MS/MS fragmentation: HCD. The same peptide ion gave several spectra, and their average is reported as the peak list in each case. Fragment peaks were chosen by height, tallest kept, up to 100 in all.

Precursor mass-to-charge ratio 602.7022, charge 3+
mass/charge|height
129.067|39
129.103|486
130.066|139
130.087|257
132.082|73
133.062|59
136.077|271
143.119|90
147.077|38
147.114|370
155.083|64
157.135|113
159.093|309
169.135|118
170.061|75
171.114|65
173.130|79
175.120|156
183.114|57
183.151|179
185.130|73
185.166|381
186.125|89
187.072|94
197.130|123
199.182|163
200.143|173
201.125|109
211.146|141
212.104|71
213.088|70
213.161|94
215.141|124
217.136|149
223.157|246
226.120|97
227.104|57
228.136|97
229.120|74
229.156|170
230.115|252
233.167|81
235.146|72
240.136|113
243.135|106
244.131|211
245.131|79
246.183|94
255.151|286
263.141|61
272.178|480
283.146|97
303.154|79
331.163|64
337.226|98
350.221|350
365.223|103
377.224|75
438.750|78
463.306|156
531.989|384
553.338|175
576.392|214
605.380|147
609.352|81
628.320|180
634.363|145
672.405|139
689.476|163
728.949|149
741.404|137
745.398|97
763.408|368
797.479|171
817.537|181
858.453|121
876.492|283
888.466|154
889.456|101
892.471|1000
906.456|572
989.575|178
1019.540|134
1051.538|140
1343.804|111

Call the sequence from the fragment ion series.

Precursor (3+) at m/z 602.7022: neutral mass 1805.085 Da.

We read the y series from the C-terminus, starting from water plus a proton (19.018):
y1 147.114: +128.096 = K
y2 246.183: +99.069 = V
y3 377.224: +131.041 = M
y5 634.363: +257.139 = a gap consistent with E + K, or R + T
y6 763.408: +129.045 = E
y7 876.492: +113.084 = L/I
y8 989.575: +113.083 = L/I
y? 1343.804: +354.229 = an unassigned stretch
What is left from the last y ion to MH+: 462.29 = an unassigned stretch

Start at 1.007 (a proton) and follow the b series from the N-terminus:
b2 213.161: +212.154 = a gap consistent with L/I + V
b3 350.221: +137.060 = H
b4 463.306: +113.085 = L/I
b5 576.392: +113.086 = L/I
b6 689.476: +113.084 = L/I
b7 817.537: +128.061 = Q

Together the steps give <212.154>HLLLQLLE<257.139>MVK, with each open stretch written as its mass. L stands for leucine or isoleucine, which have the same mass.

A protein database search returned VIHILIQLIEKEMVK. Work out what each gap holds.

Gap 212.154 -> VI (212.152)
Gap 257.139 -> KE (257.138)
The peptide's calculated mass is 1805.085 Da.

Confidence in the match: very strong
Annotated peaks: 129.103: y1-H2O, 130.087: y1-NH3, 147.114: y1, 185.166: a2, 213.161: b2, 229.156: y2-NH3, 246.183: y2, 350.221: b3, 377.224: y3, 438.750: y7^2+, 463.306: b4, 531.989: y13^3+, 576.392: b5, 634.363: y5, 672.405: y11^2+, 689.476: b6, 728.949: y12^2+, 745.398: y6-H2O, 763.408: y6, 797.479: y13^2+, 817.537: b7, 876.492: y7, 989.575: y8, 1343.804: y11